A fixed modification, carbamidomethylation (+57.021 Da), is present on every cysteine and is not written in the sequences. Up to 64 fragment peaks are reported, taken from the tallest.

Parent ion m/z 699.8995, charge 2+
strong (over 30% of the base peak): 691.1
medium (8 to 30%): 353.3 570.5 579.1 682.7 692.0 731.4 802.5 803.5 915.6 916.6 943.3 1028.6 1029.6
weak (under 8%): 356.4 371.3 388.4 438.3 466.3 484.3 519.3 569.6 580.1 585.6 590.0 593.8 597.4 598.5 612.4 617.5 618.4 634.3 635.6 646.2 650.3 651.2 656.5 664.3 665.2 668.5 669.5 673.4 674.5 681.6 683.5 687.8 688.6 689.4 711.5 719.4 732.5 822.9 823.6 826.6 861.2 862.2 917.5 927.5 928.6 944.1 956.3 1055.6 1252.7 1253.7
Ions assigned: y3 388.4, y5 617.5, y6 731.4, y7 802.5, y8 915.6, y9 1028.6, y10^2+ 579.1, b4 484.3, b5 597.4, b6 668.5, b3-18 353.3, b4-18 466.3, precursor-18^2+ 691.1, y6 isotope 732.5, y7 isotope 803.5, y8 isotope 916.6, y9 isotope 1029.6
Sequence: ELQILANNDKIK, probability 99%
PTMs: none | Chemical formula: C61H107N17O20 | Monoisotopic mass: 1397.7878 Da | Precursor mass error: -2.4 ppm | Cleavages seen: 7 of 11 | Residues the ladder does not order: E1-L2, N8-D9, K10-K12

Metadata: The sample is from Magallana gigas. Sample conditions: material: gill mitochondria; extract: phosphoprotein-enriched mitochondrial proteins. Protease for the digest: trypsin. Precursor fragmentation: CID. Low-resolution MS/MS; allow 0.5 m/z on fragment masses.